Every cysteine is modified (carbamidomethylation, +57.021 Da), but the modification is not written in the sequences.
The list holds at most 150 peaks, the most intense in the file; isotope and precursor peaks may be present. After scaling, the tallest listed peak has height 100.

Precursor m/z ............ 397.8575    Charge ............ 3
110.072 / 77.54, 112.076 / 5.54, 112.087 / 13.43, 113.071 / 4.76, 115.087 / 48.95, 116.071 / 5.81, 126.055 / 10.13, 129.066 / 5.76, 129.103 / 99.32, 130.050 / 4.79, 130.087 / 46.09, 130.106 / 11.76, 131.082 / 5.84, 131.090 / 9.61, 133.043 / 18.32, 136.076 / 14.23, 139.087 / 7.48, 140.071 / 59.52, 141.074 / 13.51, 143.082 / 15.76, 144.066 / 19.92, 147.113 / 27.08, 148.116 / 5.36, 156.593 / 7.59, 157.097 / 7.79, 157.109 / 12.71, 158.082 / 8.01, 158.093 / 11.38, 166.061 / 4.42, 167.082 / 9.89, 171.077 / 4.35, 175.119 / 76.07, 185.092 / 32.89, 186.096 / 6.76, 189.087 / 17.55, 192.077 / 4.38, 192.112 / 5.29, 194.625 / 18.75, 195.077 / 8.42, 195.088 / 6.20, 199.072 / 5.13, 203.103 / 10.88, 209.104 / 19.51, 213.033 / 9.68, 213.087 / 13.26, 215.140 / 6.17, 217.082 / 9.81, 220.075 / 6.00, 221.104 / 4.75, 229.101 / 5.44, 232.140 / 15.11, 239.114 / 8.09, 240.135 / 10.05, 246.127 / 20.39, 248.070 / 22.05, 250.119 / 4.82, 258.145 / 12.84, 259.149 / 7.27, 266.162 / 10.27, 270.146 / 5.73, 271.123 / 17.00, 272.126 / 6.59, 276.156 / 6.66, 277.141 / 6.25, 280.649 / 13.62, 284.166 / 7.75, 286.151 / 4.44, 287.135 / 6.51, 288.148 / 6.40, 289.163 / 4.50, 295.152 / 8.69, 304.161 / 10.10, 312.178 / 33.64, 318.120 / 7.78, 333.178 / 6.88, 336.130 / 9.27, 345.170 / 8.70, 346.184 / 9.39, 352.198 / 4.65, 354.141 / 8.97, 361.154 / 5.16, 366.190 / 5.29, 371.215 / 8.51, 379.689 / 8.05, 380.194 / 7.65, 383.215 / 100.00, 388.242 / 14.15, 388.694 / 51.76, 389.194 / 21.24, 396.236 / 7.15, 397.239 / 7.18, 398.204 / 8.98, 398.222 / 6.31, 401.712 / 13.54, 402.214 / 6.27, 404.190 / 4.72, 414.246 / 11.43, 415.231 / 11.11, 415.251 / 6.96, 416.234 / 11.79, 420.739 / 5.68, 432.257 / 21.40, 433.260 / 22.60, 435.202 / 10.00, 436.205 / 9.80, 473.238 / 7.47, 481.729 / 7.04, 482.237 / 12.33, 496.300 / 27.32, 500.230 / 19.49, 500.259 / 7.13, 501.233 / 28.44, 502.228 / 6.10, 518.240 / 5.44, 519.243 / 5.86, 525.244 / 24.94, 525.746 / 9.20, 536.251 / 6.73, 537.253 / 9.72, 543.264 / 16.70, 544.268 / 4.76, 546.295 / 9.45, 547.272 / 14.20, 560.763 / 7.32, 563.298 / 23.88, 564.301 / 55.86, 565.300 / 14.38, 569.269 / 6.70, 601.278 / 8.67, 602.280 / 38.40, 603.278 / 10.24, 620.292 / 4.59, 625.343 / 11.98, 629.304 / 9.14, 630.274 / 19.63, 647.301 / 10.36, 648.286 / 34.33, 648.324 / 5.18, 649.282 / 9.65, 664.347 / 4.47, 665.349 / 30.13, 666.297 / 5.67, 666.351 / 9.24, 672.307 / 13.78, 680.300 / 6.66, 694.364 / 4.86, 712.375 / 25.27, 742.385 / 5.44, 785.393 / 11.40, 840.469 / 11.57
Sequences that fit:
  AASCLEGDRGR, probability 0.99
Monoisotopic mass: 1190.5462 Da; Error: +3.7 ppm; Share of listed intensity explained: 18%; Backbone bonds with an ion: 9 of 10; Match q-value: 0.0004; Precursor neutral mass: 1190.551 Da
Peak assignments: 175.119 is y1 | 115.087 is a2 | 525.244 is y9^2+ | 194.625 is y3^2+ | 133.043 is immonium C(cam) | 543.264 is y5-NH3 | 143.082 is b2 | 232.140 is y2 | 388.242 is y3 | 672.307 is y6-NH3 | 280.649 is y5^2+ | 401.712 is y7^2+ | 112.087 is immonium R-NH3 | 157.109 is y1-H2O | 785.393 is y7-NH3 | 158.093 is y1-NH3 | 525.746 is y9^2+ iso1 | 345.170 is y6^2+ | 371.215 is y3-NH3 | 560.763 is y10^2+ | 481.729 is y8^2+ | 402.214 is y7^2+ iso1 | 544.268 is y5-NH3 iso1
Another precursor seems to contribute: DTHKSEIAHR/3 at m/z 398.54, with 217.082 is b2 | 312.178 is y2 | 354.141 is b3 | 383.215 is y3 | 482.237 is b4 | 496.300 is y4 | 569.269 is b5 | 625.343 is y5 | 712.375 is y6 | 840.469 is y7

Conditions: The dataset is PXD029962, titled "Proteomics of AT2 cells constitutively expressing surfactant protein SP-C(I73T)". Source species: Mus musculus. Sample details: strain: C57BL/6J; material: isolated lung alveolar type 2 cells; genotype: Sftpc I73T knock-in (I73T/CreERT). Digestion protease: trypsin. Instrument: Q Exactive HF, HCD.